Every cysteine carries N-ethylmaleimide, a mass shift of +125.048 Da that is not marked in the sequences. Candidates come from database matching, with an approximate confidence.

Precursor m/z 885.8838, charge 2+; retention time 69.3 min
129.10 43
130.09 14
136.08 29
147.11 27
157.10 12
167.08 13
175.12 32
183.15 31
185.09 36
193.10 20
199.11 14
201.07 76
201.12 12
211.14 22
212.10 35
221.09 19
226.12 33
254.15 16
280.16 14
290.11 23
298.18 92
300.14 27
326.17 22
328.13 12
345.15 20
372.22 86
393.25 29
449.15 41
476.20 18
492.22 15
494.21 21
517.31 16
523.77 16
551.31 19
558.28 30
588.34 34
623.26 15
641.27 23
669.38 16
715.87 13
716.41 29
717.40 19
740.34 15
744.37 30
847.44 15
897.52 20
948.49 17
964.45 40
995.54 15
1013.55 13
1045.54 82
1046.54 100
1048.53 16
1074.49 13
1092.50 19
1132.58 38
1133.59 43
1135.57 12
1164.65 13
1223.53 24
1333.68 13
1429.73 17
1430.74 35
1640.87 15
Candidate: GYCVMQGYWGEPQK (0.99)
Modified residues: only the fixed ones; Elemental formula: C80H111N19O23S2; Bond coverage: 9 of 13; Measured neutral mass: 1769.753 Da; Stretches of unproven order: G1-Y2, G7-Y8, G10-E11, P12-Q13
Fragment ions:
y3 372.22
y1-H2O 129.10
b3 449.15
y8 964.45
y5 558.28
y6 744.37
immonium Y 136.08
y1 147.11
y10 1223.53
a2 193.10
y9 1092.50
b2 221.09
y1-NH3 130.09
y9-H2O 1074.49

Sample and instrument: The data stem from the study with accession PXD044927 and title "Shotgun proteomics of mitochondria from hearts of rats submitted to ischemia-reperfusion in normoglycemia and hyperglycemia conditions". The sample was taken from Rattus norvegicus. Proteins were digested with trypsin. Instrument: Q Exactive HF.